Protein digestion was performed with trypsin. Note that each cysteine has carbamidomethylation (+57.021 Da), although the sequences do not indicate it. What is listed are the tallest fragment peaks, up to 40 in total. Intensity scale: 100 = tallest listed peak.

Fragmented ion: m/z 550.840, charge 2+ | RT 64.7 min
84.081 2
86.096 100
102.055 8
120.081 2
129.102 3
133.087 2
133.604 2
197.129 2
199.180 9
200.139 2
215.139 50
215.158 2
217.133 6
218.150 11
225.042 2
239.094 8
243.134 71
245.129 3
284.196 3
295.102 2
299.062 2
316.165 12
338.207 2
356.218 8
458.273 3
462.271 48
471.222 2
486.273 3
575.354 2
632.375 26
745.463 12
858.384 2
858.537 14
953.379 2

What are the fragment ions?
218.150 y2 +AK
462.271 y4 +PF
575.354 y5 +L
632.375 y6 +G
745.463 y7 +L
858.537 y8 +L
243.134 b2 +LE
356.218 b3 +L
129.102 y1-H2O
200.139 y2-H2O
338.207 b3-H2O
215.139 a2
217.133 internal PF-CO
245.129 internal PF
284.196 internal LLG
316.165 internal PFA
84.081 immonium K-NH3
86.096 immonium L/I
102.055 immonium E
120.081 immonium F

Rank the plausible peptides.
* LELLGLPFAK, 99%

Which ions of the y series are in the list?
y2, y4, y5, y6, y7 and y8.

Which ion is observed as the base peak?
The peak at m/z 86.096 is immonium L/I: the immonium ion of leucine or isoleucine.

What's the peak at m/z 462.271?
m/z 462.271 is identified as y4, representing the last 4 residues (PFAK), charge 1+.